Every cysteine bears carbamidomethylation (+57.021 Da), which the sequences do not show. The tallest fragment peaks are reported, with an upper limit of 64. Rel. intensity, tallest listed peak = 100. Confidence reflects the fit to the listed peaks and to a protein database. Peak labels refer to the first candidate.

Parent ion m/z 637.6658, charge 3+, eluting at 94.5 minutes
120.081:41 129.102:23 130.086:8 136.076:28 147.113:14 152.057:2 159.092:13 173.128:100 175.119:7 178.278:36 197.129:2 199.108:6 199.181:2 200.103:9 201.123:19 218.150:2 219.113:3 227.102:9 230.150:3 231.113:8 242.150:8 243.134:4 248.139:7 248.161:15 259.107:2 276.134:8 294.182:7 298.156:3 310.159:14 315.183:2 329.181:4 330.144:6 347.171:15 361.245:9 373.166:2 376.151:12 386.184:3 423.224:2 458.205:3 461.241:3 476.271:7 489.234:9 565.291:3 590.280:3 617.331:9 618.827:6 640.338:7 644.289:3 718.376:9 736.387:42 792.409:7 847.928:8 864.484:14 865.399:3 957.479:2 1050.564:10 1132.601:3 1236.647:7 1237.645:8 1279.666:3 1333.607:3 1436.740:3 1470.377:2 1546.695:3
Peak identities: y1 +K 147.113 | y2 +T 248.161 | y3 +I 361.245 | y4 +D 476.271 | y6 +PY 736.387 | y7 +K 864.484 | y8 +W 1050.564 | y9 +W 1236.647 | y9(2+) 618.827 | b2 +SL 201.123 | b3 +Q 329.181 | y1-H2O 129.102 | y1-NH3 130.086 | y2-H2O 230.150 | a2 173.128 | int. AQ 200.103 | int. FA 219.113 | int. LQ 242.150 | int. QF-CO 248.139 | int. QF 276.134 | int. WK 315.183 | int. QFA 347.171 | int. WW 373.166 | int. PYD 376.151 | int. AQW 386.184 | int. PYDI 489.234 | int. PYDIT 590.280 | immonium F 120.081 | immonium Y 136.076 | immonium W 159.092 | y9 M+1 1237.645
Hits:
#1 SLQFAQWWKPYDITK - 0.99
Modified residues: none
Elemental formula: C93H131N21O23
Theoretical neutral mass: 1909.9727 Da
Precursor error: +1.5 ppm
Cleavages seen: 10 of 14
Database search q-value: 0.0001
Protein: CWF19-like protein 2 (Cwf19l2, Q8BG79)
Taxon: Mus musculus
Stretches of unproven order: S1-L2, F4-Q6, P10-Y11

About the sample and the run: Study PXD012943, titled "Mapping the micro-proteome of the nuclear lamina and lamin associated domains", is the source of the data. Organism: Mus musculus. Nuclei isolated, lysed in urea, trypsin digested, biotinylated peptides enriched with anti-biotin antibody (BioSITe), C18 desalted; nanoLC-MS/MS on Orbitrap Fusion Lumos, 95 min gradient, HCD. Proteolysis was carried out with trypsin. Ions fragmented via HCD.